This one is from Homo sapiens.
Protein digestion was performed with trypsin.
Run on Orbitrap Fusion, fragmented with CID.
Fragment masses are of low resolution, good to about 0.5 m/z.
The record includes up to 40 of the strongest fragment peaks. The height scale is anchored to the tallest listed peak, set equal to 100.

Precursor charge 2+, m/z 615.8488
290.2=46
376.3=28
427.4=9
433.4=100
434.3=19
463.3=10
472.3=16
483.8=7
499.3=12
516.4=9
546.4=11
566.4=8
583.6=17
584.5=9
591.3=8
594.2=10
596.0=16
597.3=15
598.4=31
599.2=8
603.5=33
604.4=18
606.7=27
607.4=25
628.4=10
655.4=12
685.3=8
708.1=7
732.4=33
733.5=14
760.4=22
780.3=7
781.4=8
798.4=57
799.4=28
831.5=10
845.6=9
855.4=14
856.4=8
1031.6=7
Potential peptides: {"AQAEVEGLGK(tmt)": "99%"}
Mods: a TMT 6/10/11-plex tag on K10
Chemical formula: C50[13C]4H92N13[15N]O18
Calculated mass: 1229.6819 Da
Intensity explained: 56%
Bonds covered: 7 of 9
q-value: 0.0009
Protein: Plectin (PLEC, Q15149)
Protein positions: 1166-1175
Species: Homo sapiens
Precursor neutral mass: 1229.683 Da
Order not fixed by the main ion series: A1-Q2, A3-E4
Ions assigned:
290.2=46 (?)
376.3=28 (y1)
427.4=9 (?)
433.4=100 (y2)
434.3=19 (y2 isotope)
463.3=10 (?)
472.3=16 (?)
483.8=7 (?)
499.3=12 (b5)
516.4=9 (y8 2+)
546.4=11 (y3)
566.4=8 (?)
583.6=17 (?)
584.5=9 (?)
591.3=8 (?)
594.2=10 (?)
596.0=16 (?)
597.3=15 (?)
598.4=31 (?)
599.2=8 (?)
603.5=33 (y4)
604.4=18 (?)
606.7=27 (?)
607.4=25 (?)
628.4=10 (b6)
655.4=12 (?)
685.3=8 (b7)
708.1=7 (?)
732.4=33 (y5)
733.5=14 (y5 isotope)
760.4=22 (?)
780.3=7 (b8-H2O)
781.4=8 (b8-NH3)
798.4=57 (b8)
799.4=28 (b8 isotope)
831.5=10 (y6)
845.6=9 (?)
855.4=14 (b9)
856.4=8 (b9 isotope)
1031.6=7 (y8)